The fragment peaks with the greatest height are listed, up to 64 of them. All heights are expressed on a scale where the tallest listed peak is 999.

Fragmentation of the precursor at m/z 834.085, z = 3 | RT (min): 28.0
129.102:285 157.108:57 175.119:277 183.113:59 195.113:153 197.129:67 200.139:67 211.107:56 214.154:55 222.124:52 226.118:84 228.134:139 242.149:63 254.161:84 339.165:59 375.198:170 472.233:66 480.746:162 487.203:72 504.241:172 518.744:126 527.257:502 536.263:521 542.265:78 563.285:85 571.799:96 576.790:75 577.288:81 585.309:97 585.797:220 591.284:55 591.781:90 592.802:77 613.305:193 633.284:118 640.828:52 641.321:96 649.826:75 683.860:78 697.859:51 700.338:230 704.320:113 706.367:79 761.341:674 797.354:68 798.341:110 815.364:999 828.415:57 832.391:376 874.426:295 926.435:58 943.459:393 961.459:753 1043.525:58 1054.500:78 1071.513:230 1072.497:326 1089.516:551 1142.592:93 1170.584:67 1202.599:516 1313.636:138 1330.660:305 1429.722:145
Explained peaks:
y1	175.12
y3	375.20
y4	504.24
y5	633.28
y6	704.32
y7	761.34
y8	874.43
y9	961.46
y10	1089.52
y11	1202.60
y12	1330.66
y13	1429.72
b2	254.16
b6	542.27
b7	613.31
b8	700.34
b9	815.36
b10	943.46
b10^2+	472.23
b11	1071.51
b11^2+	536.26
b12	1170.58
b12^2+	585.80
b13^2+	649.83
b14^2+	706.37
y1-H2O	157.11
y10-NH3	1072.50
y11-H2O^2+	592.80
y12-NH3	1313.64
b9-H2O	797.35
b9-NH3	798.34
b10-NH3	926.44
b11-NH3	1054.50
b11-H2O^2+	527.26
b12-H2O^2+	576.79
b12-NH3^2+	577.29
b14-NH3^2+	697.86
a7	585.31
a11	1043.53
a12	1142.59
precursor-NH3^3+	828.42
int. QV-CO	200.14
int. QL-CO	214.15
int. QV	228.13
int. QL	242.15
Peptide call: RPGSGSASDKQVQLQSLGAEEAER 99%
Formula: C101H170N34O40
Calculated monoisotopic mass: 2499.2314 Da
Residues the ladder does not order: R1-P2, G3-S6, A22-E23

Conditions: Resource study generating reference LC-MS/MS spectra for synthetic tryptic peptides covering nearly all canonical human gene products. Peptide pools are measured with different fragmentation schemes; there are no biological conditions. Recorded for this sample: run type: standard. Frag. method: HCD. Source: synthetic peptides.